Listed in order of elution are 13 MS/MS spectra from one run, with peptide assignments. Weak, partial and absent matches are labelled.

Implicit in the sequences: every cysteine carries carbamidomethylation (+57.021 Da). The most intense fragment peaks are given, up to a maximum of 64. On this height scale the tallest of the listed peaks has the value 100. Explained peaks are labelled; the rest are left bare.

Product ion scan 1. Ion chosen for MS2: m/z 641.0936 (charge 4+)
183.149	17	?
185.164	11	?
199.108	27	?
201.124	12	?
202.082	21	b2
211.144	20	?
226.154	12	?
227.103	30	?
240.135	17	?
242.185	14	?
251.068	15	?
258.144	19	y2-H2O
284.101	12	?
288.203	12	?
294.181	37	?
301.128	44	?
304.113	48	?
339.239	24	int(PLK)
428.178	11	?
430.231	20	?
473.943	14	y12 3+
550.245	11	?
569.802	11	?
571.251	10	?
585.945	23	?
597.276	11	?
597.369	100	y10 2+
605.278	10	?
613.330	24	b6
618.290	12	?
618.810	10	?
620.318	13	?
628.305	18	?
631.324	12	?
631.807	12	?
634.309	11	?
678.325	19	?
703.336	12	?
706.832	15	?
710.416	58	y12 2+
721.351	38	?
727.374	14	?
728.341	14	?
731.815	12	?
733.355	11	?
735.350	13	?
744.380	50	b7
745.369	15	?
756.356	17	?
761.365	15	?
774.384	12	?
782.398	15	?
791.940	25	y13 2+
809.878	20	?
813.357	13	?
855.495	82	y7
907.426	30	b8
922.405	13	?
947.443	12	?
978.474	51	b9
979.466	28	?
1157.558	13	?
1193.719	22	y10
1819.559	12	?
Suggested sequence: SNVKPSMYAYPEPLKPPKKEEK picked at isotope +1 (90%)
Theoretical neutral mass: 2559.3407 Da
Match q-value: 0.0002
Observed mass: 2560.345 Da (M+1 peak)

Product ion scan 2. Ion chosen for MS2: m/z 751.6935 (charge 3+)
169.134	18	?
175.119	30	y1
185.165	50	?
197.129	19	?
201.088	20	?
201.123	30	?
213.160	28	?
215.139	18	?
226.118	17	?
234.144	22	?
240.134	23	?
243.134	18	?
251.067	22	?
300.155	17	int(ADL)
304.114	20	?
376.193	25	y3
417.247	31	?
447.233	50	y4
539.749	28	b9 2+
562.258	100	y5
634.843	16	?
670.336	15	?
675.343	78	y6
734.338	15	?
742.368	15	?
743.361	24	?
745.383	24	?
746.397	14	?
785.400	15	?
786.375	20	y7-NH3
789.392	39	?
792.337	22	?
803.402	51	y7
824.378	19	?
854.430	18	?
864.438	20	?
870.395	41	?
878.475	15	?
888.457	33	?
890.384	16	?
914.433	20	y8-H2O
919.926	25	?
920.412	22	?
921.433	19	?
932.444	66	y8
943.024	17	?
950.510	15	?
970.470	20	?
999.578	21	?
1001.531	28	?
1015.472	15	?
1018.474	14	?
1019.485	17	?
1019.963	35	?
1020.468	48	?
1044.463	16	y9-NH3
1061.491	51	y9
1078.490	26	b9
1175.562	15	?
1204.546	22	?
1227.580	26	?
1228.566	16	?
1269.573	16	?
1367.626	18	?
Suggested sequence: KKIEMDM[Oxidation]ADLEEQLDASNR picked at isotope +1 (80%); alternatively KKIEM[Oxidation]DMADLEEQLDASNR picked at isotope +1 (20%)
Observed mass: 2252.059 Da (M+1 peak)

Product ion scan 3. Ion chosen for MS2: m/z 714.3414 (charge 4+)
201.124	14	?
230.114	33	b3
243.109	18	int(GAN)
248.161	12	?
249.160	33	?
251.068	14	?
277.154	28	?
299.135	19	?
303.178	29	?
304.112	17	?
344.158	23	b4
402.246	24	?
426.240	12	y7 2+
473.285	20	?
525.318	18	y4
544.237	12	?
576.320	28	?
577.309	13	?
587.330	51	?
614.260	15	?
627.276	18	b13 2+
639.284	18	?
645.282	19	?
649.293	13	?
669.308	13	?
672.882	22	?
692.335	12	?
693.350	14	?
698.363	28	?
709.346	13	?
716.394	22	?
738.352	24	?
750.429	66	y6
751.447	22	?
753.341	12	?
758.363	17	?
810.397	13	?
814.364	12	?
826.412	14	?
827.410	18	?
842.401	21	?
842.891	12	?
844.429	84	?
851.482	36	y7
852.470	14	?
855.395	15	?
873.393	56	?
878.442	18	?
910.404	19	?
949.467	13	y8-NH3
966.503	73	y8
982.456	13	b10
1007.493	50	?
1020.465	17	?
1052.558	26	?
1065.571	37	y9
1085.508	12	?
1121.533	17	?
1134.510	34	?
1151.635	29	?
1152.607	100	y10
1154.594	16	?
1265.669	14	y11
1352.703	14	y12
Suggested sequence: TGANPGFHEAVGDTM[Oxidation]SLSVDTPQHLQK picked at isotope +1 (80%); alternatively TGANP[Oxidation]GFHEAVGDTMSLSVDTPQHLQK picked at isotope +1 (5%)
Observed mass: 2853.336 Da (M+1 peak)

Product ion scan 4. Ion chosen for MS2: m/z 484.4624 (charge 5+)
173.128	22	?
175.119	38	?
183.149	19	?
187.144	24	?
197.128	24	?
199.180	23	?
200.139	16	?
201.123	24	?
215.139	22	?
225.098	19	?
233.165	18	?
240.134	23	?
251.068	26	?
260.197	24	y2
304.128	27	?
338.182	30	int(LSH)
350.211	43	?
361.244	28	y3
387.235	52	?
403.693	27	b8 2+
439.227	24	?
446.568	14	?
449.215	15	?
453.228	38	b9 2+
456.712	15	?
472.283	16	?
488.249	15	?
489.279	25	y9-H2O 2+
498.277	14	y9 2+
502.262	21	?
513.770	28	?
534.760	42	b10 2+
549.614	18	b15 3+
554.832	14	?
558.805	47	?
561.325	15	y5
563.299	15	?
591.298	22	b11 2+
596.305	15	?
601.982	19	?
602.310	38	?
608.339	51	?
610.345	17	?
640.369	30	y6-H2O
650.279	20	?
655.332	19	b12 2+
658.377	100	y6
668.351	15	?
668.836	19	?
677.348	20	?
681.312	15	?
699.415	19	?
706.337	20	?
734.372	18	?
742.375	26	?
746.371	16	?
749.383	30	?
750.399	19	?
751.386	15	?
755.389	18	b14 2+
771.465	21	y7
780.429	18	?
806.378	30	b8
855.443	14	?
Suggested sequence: GVGPDKDHVYLQLSHLPAETLK picked at isotope +1 (99%)
Theoretical neutral mass: 2416.2751 Da
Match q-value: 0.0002
Observed mass: 2417.276 Da (M+1 peak)

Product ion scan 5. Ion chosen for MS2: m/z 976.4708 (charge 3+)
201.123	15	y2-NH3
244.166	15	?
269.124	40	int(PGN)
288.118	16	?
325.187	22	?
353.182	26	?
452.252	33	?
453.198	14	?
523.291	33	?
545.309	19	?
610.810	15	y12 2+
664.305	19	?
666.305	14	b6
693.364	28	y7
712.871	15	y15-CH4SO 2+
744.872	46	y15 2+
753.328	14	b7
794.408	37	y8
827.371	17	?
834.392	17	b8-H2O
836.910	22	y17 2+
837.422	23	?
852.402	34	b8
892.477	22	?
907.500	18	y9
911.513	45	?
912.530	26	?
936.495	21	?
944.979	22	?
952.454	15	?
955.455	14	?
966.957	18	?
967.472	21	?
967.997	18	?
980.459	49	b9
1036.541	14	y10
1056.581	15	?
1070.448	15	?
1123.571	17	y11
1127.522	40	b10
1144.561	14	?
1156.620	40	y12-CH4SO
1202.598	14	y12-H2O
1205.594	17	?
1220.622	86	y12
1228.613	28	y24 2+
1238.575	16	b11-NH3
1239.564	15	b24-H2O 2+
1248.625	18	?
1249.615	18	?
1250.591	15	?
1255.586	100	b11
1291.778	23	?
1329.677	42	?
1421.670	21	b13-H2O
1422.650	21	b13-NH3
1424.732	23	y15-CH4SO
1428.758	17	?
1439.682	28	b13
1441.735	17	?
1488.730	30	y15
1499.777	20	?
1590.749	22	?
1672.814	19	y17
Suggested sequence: FLN[Ammonia-loss]NGHSVQFQPSPGNPSELTGGM[Oxidation]LTAK (35%); alternatively FLNN[Ammonia-loss]GHSVQFQPSPGNPSELTGGM[Oxidation]LTAK (35%); alternatively something unlisted (30%)
Observed mass: 2926.391 Da

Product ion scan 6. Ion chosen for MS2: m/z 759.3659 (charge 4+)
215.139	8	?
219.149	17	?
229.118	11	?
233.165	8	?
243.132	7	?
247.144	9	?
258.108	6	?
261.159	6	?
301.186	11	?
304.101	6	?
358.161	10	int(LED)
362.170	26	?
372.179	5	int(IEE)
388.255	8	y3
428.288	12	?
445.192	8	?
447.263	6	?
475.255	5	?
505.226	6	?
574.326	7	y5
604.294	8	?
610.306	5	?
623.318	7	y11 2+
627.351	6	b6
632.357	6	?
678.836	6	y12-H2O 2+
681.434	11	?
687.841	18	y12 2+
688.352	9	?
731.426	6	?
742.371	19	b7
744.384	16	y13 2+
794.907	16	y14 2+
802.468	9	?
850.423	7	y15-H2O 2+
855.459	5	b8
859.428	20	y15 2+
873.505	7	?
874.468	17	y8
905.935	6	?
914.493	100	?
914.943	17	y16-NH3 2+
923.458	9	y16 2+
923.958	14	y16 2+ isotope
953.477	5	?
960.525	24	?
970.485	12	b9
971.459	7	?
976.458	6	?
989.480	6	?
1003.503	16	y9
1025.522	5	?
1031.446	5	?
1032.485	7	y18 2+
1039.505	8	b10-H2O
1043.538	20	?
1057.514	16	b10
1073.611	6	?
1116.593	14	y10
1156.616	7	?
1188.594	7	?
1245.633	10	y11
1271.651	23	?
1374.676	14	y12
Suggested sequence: LKNAEADLDSMQETIEELEDGKADLQK picked at isotope +1 (70%); alternatively LKNAEADLDSMQ[Deamidated]ETIEELEDGKADLQK (20%)
Observed mass: 3033.434 Da (M+1 peak)

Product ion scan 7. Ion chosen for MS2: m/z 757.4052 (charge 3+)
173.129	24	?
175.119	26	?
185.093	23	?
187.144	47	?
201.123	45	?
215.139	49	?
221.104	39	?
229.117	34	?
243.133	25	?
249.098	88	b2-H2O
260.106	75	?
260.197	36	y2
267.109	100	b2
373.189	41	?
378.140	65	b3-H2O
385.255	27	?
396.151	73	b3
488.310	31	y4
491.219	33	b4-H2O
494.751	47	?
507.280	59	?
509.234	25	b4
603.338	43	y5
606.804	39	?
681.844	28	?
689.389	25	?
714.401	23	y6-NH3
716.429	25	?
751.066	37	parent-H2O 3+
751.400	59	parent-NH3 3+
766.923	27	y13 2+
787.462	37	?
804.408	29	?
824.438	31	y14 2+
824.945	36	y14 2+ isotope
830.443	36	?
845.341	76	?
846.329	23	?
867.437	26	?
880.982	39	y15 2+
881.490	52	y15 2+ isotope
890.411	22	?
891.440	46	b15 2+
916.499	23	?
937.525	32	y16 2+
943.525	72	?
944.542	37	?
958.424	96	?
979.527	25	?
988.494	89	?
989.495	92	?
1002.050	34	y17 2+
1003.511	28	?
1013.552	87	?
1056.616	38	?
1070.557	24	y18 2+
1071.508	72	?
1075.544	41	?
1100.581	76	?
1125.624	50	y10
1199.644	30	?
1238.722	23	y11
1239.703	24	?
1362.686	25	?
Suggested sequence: EHEIIDFFLGSHLKDEVLK picked at isotope +1 (99%)
Theoretical neutral mass: 2268.1790 Da
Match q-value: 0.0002
Observed mass: 2269.194 Da (M+1 peak)

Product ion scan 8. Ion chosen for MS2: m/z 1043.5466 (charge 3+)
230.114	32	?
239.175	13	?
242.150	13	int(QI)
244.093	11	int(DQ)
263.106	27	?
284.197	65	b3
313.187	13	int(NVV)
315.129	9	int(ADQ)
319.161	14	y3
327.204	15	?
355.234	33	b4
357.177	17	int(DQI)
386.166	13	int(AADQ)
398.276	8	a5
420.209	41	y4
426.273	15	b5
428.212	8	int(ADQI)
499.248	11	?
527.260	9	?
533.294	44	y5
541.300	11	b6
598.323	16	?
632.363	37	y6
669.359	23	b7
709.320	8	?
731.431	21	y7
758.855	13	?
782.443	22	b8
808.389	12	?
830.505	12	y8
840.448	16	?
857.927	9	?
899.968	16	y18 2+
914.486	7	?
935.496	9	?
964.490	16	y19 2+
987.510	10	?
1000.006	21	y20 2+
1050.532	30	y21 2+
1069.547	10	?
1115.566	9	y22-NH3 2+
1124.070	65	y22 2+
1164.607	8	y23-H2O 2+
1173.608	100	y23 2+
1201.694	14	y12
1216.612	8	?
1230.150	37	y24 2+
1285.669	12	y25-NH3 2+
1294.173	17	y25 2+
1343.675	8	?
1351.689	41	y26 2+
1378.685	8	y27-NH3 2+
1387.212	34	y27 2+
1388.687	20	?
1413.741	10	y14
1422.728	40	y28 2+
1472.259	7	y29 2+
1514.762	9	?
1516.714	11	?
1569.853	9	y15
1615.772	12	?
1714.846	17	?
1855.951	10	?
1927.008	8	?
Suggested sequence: ALVAADQIVFTAEGGDRPDASNVVVVITDGK picked at isotope +1 (99%)
Theoretical neutral mass: 3126.6197 Da
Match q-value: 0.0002
Observed mass: 3127.618 Da (M+1 peak)

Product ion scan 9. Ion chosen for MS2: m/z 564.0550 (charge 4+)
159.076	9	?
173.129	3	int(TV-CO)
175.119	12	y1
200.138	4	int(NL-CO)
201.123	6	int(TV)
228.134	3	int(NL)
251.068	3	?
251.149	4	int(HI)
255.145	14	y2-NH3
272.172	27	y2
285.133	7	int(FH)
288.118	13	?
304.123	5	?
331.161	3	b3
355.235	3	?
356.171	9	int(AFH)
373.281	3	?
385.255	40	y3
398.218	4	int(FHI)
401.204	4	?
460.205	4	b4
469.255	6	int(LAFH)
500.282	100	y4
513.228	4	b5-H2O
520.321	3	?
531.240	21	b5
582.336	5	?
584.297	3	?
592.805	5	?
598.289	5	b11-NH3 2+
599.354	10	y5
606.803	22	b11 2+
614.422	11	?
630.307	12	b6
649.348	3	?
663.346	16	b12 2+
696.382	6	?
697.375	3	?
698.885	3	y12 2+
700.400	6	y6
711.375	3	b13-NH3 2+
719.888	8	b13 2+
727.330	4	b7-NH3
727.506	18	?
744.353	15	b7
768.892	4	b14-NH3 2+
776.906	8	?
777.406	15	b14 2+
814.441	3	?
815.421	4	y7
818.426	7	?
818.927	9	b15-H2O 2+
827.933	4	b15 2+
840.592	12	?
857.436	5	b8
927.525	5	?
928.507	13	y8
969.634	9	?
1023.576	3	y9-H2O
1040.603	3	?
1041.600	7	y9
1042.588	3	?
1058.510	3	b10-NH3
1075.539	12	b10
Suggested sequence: KSDEAVNLAFHILN[Deamidated]TVDIPR (85%); alternatively KSDEAVNLAFHILNTVDIPR picked at isotope +1 (10%)
Theoretical neutral mass: 2252.1801 Da
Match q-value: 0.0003
Observed mass: 2252.191 Da

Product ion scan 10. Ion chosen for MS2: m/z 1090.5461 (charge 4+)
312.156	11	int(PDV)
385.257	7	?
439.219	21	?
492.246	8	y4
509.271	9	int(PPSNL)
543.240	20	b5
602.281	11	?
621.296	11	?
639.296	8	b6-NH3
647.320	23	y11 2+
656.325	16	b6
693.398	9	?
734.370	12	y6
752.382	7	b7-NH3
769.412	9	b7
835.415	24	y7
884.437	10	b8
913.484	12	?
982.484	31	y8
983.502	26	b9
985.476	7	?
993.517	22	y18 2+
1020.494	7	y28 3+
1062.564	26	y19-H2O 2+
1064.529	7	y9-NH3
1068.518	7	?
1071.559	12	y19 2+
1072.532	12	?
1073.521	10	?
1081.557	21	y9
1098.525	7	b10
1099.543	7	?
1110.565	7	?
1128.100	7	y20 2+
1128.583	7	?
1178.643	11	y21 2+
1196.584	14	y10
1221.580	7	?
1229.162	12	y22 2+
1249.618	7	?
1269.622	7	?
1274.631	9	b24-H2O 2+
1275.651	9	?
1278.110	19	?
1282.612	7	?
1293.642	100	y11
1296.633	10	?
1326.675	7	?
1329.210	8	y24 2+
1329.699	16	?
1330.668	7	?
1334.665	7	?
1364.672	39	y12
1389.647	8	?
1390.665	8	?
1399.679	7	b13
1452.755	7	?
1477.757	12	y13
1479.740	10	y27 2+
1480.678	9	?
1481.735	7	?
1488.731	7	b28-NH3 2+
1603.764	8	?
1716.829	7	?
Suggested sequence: AVENEILDVDSLTGDEAETTLRPPSNLIAPDVFTLEESTR picked at isotope +2 (99%)
Theoretical neutral mass: 4356.1496 Da
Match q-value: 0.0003
Observed mass: 4358.155 Da (M+2 peak)

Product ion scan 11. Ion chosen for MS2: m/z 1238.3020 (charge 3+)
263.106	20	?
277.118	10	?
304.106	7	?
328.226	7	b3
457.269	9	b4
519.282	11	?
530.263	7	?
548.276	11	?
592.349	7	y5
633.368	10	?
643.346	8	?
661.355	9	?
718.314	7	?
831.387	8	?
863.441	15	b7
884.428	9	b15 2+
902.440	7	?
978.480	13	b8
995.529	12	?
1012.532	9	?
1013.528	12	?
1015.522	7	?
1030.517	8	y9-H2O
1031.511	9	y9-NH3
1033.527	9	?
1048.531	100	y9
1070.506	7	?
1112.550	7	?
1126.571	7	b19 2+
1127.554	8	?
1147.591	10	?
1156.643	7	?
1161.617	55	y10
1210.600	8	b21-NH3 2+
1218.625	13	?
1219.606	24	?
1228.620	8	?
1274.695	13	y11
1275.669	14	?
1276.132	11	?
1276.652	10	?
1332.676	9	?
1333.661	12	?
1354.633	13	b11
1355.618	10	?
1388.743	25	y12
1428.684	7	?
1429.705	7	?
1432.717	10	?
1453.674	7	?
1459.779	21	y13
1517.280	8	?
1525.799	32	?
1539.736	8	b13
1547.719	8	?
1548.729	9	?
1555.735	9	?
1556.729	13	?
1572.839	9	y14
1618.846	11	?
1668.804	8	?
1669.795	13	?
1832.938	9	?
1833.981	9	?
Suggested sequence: TILEKYDDNFDGKLDLEELANILPTEENFLAK picked at isotope +2 (80%); alternatively TILEKYDDN[Deamidated]FDGKLDLEELANILPTEENFLAK picked at isotope +1 (10%)
Observed mass: 3711.884 Da (M+2 peak)

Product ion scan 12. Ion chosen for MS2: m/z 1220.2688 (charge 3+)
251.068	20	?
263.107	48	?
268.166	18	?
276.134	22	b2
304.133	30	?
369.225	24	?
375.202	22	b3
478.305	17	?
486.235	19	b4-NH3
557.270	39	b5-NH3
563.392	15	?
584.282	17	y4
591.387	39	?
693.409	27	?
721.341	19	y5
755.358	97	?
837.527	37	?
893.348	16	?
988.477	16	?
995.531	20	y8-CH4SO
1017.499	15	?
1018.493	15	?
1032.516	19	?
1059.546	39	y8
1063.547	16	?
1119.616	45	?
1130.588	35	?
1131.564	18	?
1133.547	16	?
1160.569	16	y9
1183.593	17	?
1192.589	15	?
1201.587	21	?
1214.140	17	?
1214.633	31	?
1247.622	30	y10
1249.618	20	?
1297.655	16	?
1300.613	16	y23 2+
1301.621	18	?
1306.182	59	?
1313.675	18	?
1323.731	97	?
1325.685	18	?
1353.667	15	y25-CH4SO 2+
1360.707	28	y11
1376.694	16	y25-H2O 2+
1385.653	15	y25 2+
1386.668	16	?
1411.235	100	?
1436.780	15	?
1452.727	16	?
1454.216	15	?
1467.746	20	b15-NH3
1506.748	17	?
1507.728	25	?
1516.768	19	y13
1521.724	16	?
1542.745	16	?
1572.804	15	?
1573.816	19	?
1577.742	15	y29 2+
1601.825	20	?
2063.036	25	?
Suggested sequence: QFVQALAEGIEALGGSYQDYGVLSTPQLHYM[Oxidation]VR picked at isotope +2 (45%); alternatively QFVQ[Deamidated]ALAEGIEALGGSYQDYGVLSTPQLHYM[Oxidation]VR picked at isotope +1 (35%); alternatively QFVQALAEGIEALGGSYQ[Deamidated]DYGVLSTPQLHYM[Oxidation]VR picked at isotope +1 (10%)
Observed mass: 3657.785 Da (M+2 peak)

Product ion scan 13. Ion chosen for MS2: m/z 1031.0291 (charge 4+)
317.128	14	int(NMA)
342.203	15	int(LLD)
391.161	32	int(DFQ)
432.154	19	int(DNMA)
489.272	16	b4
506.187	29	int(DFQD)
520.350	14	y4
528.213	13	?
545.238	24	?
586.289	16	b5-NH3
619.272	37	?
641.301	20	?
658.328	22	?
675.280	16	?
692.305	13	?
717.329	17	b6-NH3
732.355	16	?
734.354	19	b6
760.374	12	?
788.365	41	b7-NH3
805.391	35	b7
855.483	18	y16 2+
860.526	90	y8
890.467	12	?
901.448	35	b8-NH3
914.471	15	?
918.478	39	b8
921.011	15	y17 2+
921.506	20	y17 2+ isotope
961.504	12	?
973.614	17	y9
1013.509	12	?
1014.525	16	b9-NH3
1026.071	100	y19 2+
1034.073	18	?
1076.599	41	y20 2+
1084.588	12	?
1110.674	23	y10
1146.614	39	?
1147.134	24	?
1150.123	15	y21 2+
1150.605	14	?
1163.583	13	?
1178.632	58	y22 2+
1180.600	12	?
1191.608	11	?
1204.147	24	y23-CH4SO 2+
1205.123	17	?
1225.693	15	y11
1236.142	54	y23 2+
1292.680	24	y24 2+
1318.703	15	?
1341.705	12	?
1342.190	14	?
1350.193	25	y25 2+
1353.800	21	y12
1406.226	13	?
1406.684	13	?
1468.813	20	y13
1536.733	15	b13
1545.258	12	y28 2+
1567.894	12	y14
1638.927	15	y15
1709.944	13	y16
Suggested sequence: FLLDNMAIIDFQDLDGM[Oxidation]TPLMAAVDKDHLPTAAFLLK picked at isotope +1 (90%)
Theoretical neutral mass: 4119.0771 Da
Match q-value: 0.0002
Observed mass: 4120.087 Da (M+1 peak)

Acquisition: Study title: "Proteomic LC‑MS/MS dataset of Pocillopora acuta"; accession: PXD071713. Origin (species): Pocillopora acuta. Recorded for this sample: material: whole larvae (pool of 10); time: planula larva. The peptides result from digestion with trypsin. For these measurements the instrument was Q Exactive HF and fragmentation was done by HCD.